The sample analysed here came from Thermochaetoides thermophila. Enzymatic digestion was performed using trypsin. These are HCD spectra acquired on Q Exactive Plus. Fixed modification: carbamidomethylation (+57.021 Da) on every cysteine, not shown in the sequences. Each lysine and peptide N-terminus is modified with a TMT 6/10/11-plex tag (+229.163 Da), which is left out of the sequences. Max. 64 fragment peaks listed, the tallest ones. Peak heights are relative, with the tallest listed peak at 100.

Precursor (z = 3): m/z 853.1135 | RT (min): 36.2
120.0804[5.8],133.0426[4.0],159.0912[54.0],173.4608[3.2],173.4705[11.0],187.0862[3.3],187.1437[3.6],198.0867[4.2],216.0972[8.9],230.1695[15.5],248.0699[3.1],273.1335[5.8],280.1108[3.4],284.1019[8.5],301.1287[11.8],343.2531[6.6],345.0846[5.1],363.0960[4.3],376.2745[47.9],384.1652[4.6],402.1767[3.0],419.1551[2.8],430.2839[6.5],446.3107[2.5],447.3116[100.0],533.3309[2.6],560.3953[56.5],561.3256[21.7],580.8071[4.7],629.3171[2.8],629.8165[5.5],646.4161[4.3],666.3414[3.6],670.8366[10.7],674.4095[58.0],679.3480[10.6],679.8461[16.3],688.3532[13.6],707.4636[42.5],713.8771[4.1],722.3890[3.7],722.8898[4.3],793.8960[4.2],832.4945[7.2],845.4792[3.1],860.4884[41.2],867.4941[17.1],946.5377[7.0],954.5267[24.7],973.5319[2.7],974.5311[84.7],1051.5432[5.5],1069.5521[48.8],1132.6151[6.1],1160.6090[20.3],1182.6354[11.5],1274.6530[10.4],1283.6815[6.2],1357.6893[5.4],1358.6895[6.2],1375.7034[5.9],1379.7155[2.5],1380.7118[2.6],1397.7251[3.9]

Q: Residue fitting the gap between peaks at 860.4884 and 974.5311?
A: Spacing 114.0427 -> asparagine (N), residue mass 114.0429.

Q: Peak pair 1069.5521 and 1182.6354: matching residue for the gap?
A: Here the gap is 113.0833, a match for leucine or isoleucine (L/I) with its residue mass of 113.0841.

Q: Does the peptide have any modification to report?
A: None.

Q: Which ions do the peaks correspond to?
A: {"120.0804": "imm. F", "133.0426": "imm. C(cam)", "159.0912": "imm. W", "198.0867": "NT-H2O internal", "216.0972": "NT internal", "230.1695": "intact tag", "248.0699": "SC internal", "273.1335": "WN-CO internal", "301.1287": "WN internal", "343.2531": "b1", "345.0846": "DSC-H2O internal", "363.0960": "DSC internal", "376.2745": "y1", "384.1652": "WNT-H2O internal", "402.1767": "WNT internal", "430.2839": "b2", "447.3116": "y2", "533.3309": "a3", "560.3953": "y3", "561.3256": "b3", "646.4161": "a4", "666.3414": "y14^3", "674.4095": "b4", "707.4636": "y4", "832.4945": "a5", "860.4884": "b5", "867.4941": "y5", "946.5377": "a6", "954.5267": "y6", "974.5311": "b6", "1051.5432": "y7-H2O", "1069.5521": "y7", "1132.6151": "a7", "1160.6090": "b7", "1182.6354": "y8", "1274.6530": "b8", "1283.6815": "y9", "1357.6893": "b9-H2O", "1358.6895": "b9-H2O+i", "1375.7034": "b9", "1379.7155": "y10-H2O", "1380.7118": "y10-NH3", "1397.7251": "y10"}

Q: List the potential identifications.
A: ISMLWNWNTIDSCFIAK - 0.99